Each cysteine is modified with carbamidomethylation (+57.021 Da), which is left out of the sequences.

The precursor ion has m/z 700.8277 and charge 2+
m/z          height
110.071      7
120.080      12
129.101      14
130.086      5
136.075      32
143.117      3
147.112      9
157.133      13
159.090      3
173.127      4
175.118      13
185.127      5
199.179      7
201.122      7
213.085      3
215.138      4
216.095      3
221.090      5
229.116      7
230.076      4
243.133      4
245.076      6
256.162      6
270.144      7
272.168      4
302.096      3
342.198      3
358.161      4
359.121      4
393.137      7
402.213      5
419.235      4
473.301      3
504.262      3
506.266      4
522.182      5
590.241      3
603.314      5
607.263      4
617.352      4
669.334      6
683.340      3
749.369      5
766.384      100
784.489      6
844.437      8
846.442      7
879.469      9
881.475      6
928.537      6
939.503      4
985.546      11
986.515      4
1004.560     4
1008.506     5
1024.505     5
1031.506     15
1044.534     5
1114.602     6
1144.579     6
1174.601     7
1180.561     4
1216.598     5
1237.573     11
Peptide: YGGDEIPYSPFR - 0.99
PTMs: none
Elemental formula: C65H89N15O20
Theoretical neutral mass: 1399.6408 Da
Cleavages seen: 9 of 11
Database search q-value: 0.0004
Protein match: Filamin-C (Flnc, Q8VHX6)
Neutral mass: 1399.641 Da
Peak assignments: 120.080: F immonium | 136.075: Y immonium | 175.118: y1 | 215.138: internal EI-28 | 221.090: b2 | 230.076: internal GGD | 243.133: internal EI | 245.076: internal DE | 302.096: internal GDE | 358.161: internal DEI | 393.137: b4 | 402.213: y3-17 | 419.235: y3 | 506.266: y4 | 522.182: b5 | 669.334: y5 | 749.369: y6-17 | 766.384: y6 | 879.469: y7 | 1008.506: y8 | 1180.561: y10 | 1237.573: y11

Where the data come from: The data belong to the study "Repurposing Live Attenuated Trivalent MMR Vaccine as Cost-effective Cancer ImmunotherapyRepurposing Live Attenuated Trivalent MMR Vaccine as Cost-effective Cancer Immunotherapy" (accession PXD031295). The origin of the sample is Mus musculus. Conditions of this sample: strain: Hepa 1-6 syngeneic tumor; material: tumor tissue, formalin-fixed paraffin-embedded. Enzyme: trypsin. Instrument | Orbitrap Exploris 480.